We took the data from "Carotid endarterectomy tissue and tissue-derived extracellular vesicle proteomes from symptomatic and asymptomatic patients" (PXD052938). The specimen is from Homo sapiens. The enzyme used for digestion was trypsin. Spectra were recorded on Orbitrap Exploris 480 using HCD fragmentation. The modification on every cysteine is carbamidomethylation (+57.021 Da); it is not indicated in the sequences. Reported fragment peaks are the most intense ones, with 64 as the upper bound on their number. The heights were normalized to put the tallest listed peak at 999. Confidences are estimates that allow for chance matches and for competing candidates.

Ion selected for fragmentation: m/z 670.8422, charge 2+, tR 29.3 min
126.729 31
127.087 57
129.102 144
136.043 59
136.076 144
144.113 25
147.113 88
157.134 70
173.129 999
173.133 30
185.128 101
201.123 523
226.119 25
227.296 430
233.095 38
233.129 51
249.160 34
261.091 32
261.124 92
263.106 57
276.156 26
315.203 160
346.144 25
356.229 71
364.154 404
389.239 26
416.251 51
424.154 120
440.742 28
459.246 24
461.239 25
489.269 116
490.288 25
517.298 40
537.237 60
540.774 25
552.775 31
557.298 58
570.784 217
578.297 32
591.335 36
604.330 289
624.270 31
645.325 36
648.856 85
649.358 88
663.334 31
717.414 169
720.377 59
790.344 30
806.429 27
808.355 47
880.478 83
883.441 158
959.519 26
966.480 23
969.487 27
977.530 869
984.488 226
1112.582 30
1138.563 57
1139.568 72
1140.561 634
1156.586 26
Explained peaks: y1 +K 147.11, y3 +PA 315.20, y4 +T 416.25, y5 +T 517.30, y6 +S 604.33, y7 +I 717.41, y8 +Y 880.48, y8^2 440.74, y9 +P 977.53, y9^2 489.27, y10 +M[Dioxidation] 1140.56, y10^2 570.78, b2 +TV 201.12, b3 +M[Dioxidation] 364.15, b5 +PY 624.27, y1-H2O 129.10, y9-H2O 959.52, b3-H2O 346.14, a2 173.13, int(M[Dioxidation]P-CO) 233.10, int(PY-CO) 233.13, int(M[Dioxidation]P) 261.09, int(PY) 261.12, int(VM[Dioxidation]) 263.11, int(M[Dioxidation]PY) 424.15, int(PYIS) 461.24, int(M[Dioxidation]PYI) 537.24, int(PYISTT) 663.33, Y immonium 136.08
Sequence: TVM[Dioxidation]PYISTTPAK
Chance of being right: 0.90
Calculated monoisotopic mass: 1339.6694 Da | Precursor error: +0.4 ppm | Bond coverage: 9 of 11 | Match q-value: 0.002 | From protein: Integrin beta-1 (ITGB1, P05556) | Species: Homo sapiens | Order taken from the database: T1-V2, P10-A11